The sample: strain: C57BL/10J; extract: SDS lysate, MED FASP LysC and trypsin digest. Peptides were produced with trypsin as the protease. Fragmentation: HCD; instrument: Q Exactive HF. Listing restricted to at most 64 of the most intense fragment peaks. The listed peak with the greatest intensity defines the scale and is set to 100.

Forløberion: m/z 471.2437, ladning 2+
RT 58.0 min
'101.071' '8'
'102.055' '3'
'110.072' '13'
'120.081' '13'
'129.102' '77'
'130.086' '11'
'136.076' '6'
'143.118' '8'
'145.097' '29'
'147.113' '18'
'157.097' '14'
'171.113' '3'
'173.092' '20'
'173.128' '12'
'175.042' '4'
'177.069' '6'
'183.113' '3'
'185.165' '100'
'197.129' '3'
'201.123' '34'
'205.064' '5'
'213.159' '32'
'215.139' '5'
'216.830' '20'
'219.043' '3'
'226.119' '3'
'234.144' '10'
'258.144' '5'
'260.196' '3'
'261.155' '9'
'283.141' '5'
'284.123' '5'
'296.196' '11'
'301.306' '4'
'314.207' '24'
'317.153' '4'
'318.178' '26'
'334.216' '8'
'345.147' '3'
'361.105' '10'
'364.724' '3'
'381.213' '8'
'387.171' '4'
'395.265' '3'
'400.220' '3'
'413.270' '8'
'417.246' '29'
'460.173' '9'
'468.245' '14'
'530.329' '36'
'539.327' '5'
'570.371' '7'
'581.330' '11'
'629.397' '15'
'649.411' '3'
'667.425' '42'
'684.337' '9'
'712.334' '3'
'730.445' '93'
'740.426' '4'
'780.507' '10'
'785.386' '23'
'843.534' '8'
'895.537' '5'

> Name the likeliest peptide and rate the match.
GVTCLSFSK (prob. 99%)

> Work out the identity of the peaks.
imm. F = 120.081, a2 = 129.102, y1-NH3 = 130.086, y1 = 147.113, b2 = 157.097, y2 = 234.144, b3 = 258.144, y3 = 381.213, y4 = 468.245, y5 = 581.330, y6 = 684.337, y7 = 785.386
Another precursor seems to contribute: VITVLVGNK/2 at m/z 471.80, with b2 = 213.159, y2 = 261.155, b3 = 314.207, y3 = 318.178, y4 = 417.246, y5 = 530.329, y6 = 629.397, y7 = 730.445, y8 = 843.534